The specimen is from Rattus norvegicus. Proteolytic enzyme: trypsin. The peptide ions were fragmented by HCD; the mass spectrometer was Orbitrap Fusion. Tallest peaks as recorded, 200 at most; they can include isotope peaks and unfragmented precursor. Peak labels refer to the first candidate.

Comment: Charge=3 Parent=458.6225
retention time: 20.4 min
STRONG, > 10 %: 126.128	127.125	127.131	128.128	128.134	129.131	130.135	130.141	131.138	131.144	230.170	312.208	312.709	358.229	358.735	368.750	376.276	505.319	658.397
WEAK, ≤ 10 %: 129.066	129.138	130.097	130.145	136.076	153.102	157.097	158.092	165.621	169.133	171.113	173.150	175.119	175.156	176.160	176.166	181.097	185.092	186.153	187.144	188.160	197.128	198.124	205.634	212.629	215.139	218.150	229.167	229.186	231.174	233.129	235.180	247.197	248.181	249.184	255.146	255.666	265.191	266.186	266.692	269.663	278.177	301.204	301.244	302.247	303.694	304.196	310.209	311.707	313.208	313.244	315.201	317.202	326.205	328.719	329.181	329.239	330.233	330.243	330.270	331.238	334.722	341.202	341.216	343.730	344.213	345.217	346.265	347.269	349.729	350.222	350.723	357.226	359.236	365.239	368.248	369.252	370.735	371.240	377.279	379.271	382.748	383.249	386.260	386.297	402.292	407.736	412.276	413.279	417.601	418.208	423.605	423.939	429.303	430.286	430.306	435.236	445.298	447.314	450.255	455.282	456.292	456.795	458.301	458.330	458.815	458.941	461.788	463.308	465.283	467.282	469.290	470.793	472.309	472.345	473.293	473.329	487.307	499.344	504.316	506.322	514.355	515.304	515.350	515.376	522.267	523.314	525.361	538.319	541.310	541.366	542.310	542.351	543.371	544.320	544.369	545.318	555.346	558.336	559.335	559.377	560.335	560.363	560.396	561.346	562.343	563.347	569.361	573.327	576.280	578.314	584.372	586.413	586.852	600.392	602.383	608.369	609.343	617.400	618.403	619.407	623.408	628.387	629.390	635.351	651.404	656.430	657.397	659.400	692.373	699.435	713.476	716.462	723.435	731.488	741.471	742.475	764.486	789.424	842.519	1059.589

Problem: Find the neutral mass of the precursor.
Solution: A neutral mass of 1372.846 Da follows from (m/z − 1.00728) × 3.

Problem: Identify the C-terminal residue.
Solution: Arginine (R).

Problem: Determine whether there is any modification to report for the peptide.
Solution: Yes, the following: a TMT 6/10/11-plex tag on the N-terminus and a TMT 6/10/11-plex tag on K7.

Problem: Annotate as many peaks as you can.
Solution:
* 126.128 = reporter ion
* 127.125 = reporter ion
* 127.131 = reporter ion
* 128.128 = reporter ion
* 128.134 = reporter ion
* 129.131 = reporter ion
* 129.138 = reporter ion
* 130.135 = reporter ion
* 130.141 = reporter ion
* 130.145 = reporter ion
* 131.138 = reporter ion
* 131.144 = reporter ion
* 158.092 = y1-NH3
* 175.119 = y1
* 230.170 = tag ion
* 231.174 = tag ion iso1
* 266.692 = y2 2+
* 301.204 = y3-H2O 2+
* 301.244 = a1
* 302.247 = a1 iso1
* 310.209 = y3 2+
* 329.239 = b1
* 330.243 = b1 iso1
* 349.729 = y4-H2O 2+
* 350.222 = y4-NH3 2+
* 350.723 = y4-NH3 2+ iso1
* 358.735 = y4 2+
* 359.236 = y4 2+ iso1
* 402.292 = a2
* 407.736 = y5-NH3 2+
* 412.276 = b2-H2O
* 430.286 = b2
* 515.350 = y2-NH3
* 515.376 = a3
* 523.314 = y7 2+
* 525.361 = b3-H2O
* 542.351 = internal PSK(+229.16)
* 543.371 = b3
* 602.383 = y3-NH3
* 658.397 = b4
* 659.400 = b4 iso1
* 699.435 = y4-NH3
* 716.462 = y4

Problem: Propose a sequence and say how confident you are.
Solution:
1. (+229.16)-VTLDPSK(+229.16)R - fairly confident

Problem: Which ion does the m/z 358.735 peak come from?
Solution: Identity of m/z 358.735: y4 2+ - the last 4 residues (PSKR), charge 2+.